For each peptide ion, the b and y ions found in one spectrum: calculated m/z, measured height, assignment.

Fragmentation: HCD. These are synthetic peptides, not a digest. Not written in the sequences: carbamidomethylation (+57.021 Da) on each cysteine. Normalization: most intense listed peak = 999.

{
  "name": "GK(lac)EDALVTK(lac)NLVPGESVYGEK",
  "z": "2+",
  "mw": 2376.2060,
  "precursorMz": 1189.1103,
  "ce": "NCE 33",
  "mz_values": [147.11, 258.14, 276.16, 333.18, 387.19, 496.24, 502.21, 573.25, 595.31, 682.34, 686.34, 785.40, 846.45, 868.40, 965.46, 1064.53, 1086.57, 1177.61, 1291.65, 1313.69, 1412.76, 1491.77, 1592.82, 1691.89],
  "intensity_values": [40, 118, 20, 57, 63, 159, 45, 59, 39, 57, 69, 35, 15, 52, 999, 126, 16, 42, 86, 22, 38, 47, 65, 41],
  "label": ["y1", "b2", "y2", "y3", "b3", "y4", "b4", "b5", "y5", "y6", "b6", "b7", "y15(2+)", "y8", "y9", "y10", "b9", "y11", "y12", "b11", "b12", "y13", "y14", "y15"]
}

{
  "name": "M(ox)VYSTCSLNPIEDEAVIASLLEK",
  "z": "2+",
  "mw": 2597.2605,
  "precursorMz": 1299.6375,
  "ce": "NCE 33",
  "mz_values": [147.11, 247.11, 276.16, 389.24, 410.17, 497.21, 502.32, 589.36, 598.25, 660.39, 763.92, 773.48, 872.55, 943.58, 1072.62, 1187.65, 1316.69, 1429.78, 1526.83, 1640.87, 1753.96, 1840.99],
  "intensity_values": [75, 634, 163, 243, 834, 136, 137, 398, 67, 566, 31, 579, 172, 170, 125, 136, 260, 45, 999, 258, 78, 63],
  "label": ["y1", "b2", "y2", "y3", "b3", "b4", "y4", "y5", "b5", "y6", "y14(2+)", "y7", "y8", "y9", "y10", "y11", "y12", "y13", "y14", "y15", "y16", "y17"]
}

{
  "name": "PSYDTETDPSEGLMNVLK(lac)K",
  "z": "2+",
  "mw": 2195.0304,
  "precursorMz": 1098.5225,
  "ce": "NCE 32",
  "mz_values": [147.11, 185.09, 347.23, 348.16, 460.31, 463.18, 559.38, 564.23, 644.35, 673.42, 693.27, 794.32, 804.46, 867.43, 909.35, 917.55, 974.57, 1006.40, 1093.43, 1103.61, 1190.64, 1222.47, 1279.50, 1287.70, 1392.58, 1402.72, 1503.77, 1523.62, 1632.81, 1637.66, 1733.86, 1736.73, 1848.89, 1849.82],
  "intensity_values": [151, 269, 592, 109, 269, 645, 108, 135, 53, 173, 200, 161, 163, 17, 956, 59, 217, 14, 24, 45, 104, 81, 56, 999, 41, 280, 200, 10, 72, 40, 82, 32, 58, 95],
  "label": ["y1", "b2", "y2", "b3", "y3", "b4", "y4", "b5", "y11(2+)", "y5", "b6", "b7", "y6", "y15(2+)", "b8", "y7", "y8", "b9", "b10", "y9", "y10", "b11", "b12", "y11", "b13", "y12", "y13", "b14", "y14", "b15", "y15", "b16", "y16", "b17"]
}

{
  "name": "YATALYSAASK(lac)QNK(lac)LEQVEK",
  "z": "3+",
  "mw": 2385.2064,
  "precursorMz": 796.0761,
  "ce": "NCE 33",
  "mz_values": [147.11, 235.11, 276.16, 336.16, 375.22, 407.19, 473.27, 503.28, 520.28, 632.33, 683.34, 694.38, 745.41, 770.37, 841.41, 912.45, 945.53, 990.52, 1059.57, 1187.63, 1199.59, 1327.65, 1387.74, 1441.70, 1474.77, 1545.81, 1616.85, 1703.88],
  "intensity_values": [561, 595, 597, 429, 527, 227, 37, 580, 285, 860, 80, 77, 999, 49, 85, 96, 465, 44, 960, 540, 62, 108, 201, 73, 267, 154, 58, 89],
  "label": ["y1", "b2", "y2", "b3", "y3", "b4", "y7(2+)", "y4", "b5", "y5", "b6", "y10(2+)", "y6", "b7", "b8", "b9", "y7", "y16(2+)", "y8", "y9", "b11", "b12", "y10", "b13", "y11", "y12", "y13", "y14"]
}

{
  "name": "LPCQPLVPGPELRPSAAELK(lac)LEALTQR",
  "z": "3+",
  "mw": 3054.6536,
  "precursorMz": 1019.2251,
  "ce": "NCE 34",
  "mz_values": [175.12, 211.14, 303.18, 588.35, 934.53, 1030.59, 1047.58, 1076.09, 1124.62, 1143.67, 1174.15, 1230.69, 1272.72, 1279.22, 1343.75, 1414.79, 1598.87],
  "intensity_values": [281, 394, 61, 124, 140, 67, 94, 78, 999, 71, 198, 56, 64, 631, 248, 59, 104],
  "label": ["y1", "b2", "y2", "y5", "y16(2+)", "y8", "y18(2+)", "y19(2+)", "y20(2+)", "y9", "y21(2+)", "y22(2+)", "y10", "y23(2+)", "y11", "y12", "y14"]
}

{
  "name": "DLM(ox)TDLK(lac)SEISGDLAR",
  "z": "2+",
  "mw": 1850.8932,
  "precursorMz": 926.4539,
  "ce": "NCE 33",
  "mz_values": [175.12, 229.12, 246.16, 359.24, 376.15, 474.27, 477.20, 531.29, 592.23, 618.32, 705.31, 731.40, 860.45, 905.43, 947.48, 992.46, 1147.60, 1260.68, 1375.71, 1476.75],
  "intensity_values": [195, 134, 79, 274, 205, 25, 94, 145, 145, 387, 59, 276, 228, 47, 999, 11, 563, 301, 226, 265],
  "label": ["y1", "b2", "y2", "y3", "b3", "y4", "b4", "y5", "b5", "y6", "b6", "y7", "y8", "b7", "y9", "b8", "y10", "y11", "y12", "y13"]
}

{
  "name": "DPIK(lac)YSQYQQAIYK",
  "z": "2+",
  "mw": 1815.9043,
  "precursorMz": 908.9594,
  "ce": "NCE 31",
  "mz_values": [147.11, 213.09, 310.18, 326.17, 423.26, 494.30, 526.29, 534.26, 598.29, 622.36, 646.32, 662.31, 689.35, 746.38, 750.41, 802.92, 851.45, 904.44, 913.48, 1041.54, 1067.50, 1128.57, 1195.56, 1291.63, 1323.62, 1394.66, 1491.75, 1507.74, 1604.83],
  "intensity_values": [365, 790, 946, 708, 414, 245, 999, 57, 59, 401, 16, 17, 328, 96, 255, 17, 12, 80, 413, 119, 114, 779, 48, 770, 19, 56, 465, 8, 88],
  "label": ["y1", "b2", "y2", "b3", "y3", "y4", "b4", "b8(2+)", "b9(2+)", "y5", "y10(2+)", "b10(2+)", "b5", "y11(2+)", "y6", "y12(2+)", "y13(2+)", "b7", "y7", "y8", "b8", "y9", "b9", "y10", "b10", "b11", "y11", "b12", "y12"]
}

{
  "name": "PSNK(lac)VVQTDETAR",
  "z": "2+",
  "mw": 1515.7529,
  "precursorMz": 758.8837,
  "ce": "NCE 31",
  "mz_values": [175.12, 185.09, 246.16, 299.14, 347.20, 413.23, 476.25, 499.25, 598.32, 609.82, 692.32, 697.39, 710.36, 820.38, 825.45, 919.45, 1018.52, 1170.56, 1218.63, 1271.61, 1332.68, 1419.71],
  "intensity_values": [350, 124, 104, 72, 181, 195, 84, 385, 231, 57, 89, 19, 34, 394, 15, 999, 357, 73, 78, 25, 46, 33],
  "label": ["y1", "b2", "y2", "b3", "y3", "b7(2+)", "y4", "b4", "b5", "y10(2+)", "y6", "b6", "y12(2+)", "y7", "b7", "y8", "y9", "b10", "y10", "b11", "y11", "y12"]
}

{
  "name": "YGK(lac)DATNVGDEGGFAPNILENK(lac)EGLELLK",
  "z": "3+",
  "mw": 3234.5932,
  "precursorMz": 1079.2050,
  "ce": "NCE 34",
  "mz_values": [147.11, 221.09, 260.20, 373.28, 421.21, 502.32, 536.24, 558.32, 607.27, 615.41, 668.79, 672.43, 708.32, 801.47, 822.36, 841.47, 876.99, 921.43, 939.93, 978.45, 1001.59, 1093.48, 1115.63, 1222.52, 1244.67, 1279.54, 1336.57, 1357.76, 1470.84, 1483.63, 1554.67, 1584.88, 1681.94, 1752.97],
  "intensity_values": [430, 15, 409, 385, 369, 390, 273, 14, 135, 118, 38, 709, 146, 608, 167, 248, 30, 509, 32, 44, 347, 110, 662, 72, 947, 23, 197, 999, 210, 92, 178, 117, 652, 78],
  "label": ["y1", "b2", "y2", "y3", "b3", "y4", "b4", "y9(2+)", "b5", "y5", "b13(2+)", "y6", "b6", "y7", "b7", "y14(2+)", "y15(2+)", "b8", "b18(2+)", "b9", "y8", "b10", "y9", "b11", "y10", "b12", "b13", "y11", "y12", "b14", "b15", "y13", "y14", "y15"]
}

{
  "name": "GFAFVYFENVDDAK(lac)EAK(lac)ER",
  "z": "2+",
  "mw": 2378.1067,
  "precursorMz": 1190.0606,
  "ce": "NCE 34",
  "mz_values": [175.12, 205.10, 276.13, 304.16, 423.20, 504.28, 522.27, 575.31, 704.36, 904.47, 975.51, 1090.54, 1205.56, 1304.63, 1418.68, 1547.72, 1694.79, 1857.85, 1956.92],
  "intensity_values": [446, 480, 999, 173, 242, 208, 92, 397, 238, 227, 762, 457, 671, 297, 594, 504, 464, 456, 121],
  "label": ["y1", "b2", "b3", "y2", "b4", "y3", "b5", "y4", "y5", "y6", "y7", "y8", "y9", "y10", "y11", "y12", "y13", "y14", "y15"]
}

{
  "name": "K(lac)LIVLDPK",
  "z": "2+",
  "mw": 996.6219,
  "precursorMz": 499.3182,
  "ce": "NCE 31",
  "mz_values": [147.11, 244.17, 314.21, 359.19, 426.27, 427.29, 472.28, 526.36, 571.34, 639.44, 684.43, 754.47, 797.51],
  "intensity_values": [213, 999, 293, 36, 2, 266, 50, 92, 116, 10, 336, 36, 65],
  "label": ["y1", "y2", "b2", "y3", "b7(2+)", "b3", "y4", "b4", "y5", "b5", "y6", "b6", "y7"]
}